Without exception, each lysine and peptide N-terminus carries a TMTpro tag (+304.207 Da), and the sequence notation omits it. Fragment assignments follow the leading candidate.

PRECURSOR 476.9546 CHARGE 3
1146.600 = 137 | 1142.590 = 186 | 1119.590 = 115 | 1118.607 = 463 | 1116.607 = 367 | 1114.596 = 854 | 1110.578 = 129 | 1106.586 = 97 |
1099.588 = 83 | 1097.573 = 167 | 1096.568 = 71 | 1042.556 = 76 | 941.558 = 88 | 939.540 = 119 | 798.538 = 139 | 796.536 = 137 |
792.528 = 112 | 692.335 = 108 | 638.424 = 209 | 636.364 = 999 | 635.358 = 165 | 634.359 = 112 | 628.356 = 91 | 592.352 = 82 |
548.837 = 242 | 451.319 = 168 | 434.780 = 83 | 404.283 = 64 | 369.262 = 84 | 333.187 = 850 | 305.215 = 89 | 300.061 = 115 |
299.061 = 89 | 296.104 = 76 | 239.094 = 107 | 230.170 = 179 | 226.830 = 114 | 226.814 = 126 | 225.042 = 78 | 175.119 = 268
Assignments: 175.12 y1 | 333.19 y3 | 692.34 y6 | 369.26 b1++ | 434.78 b2++ | 548.84 b4++ | 592.35 b5++ | 305.22 cleaved tag
Top candidate: KMLDSAR
Confidence: probable
Mods: only the fixed ones
Mass error: +0.3 ppm
Cleavages seen: 5 of 6
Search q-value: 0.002
Precursor neutral mass: 1427.842 Da
Order taken from the database: L3-D4

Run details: The sample comes from Bdellovibrio bacteriovorus HD100. The sample was digested using trypsin. Spectra were acquired on Orbitrap Fusion Lumos.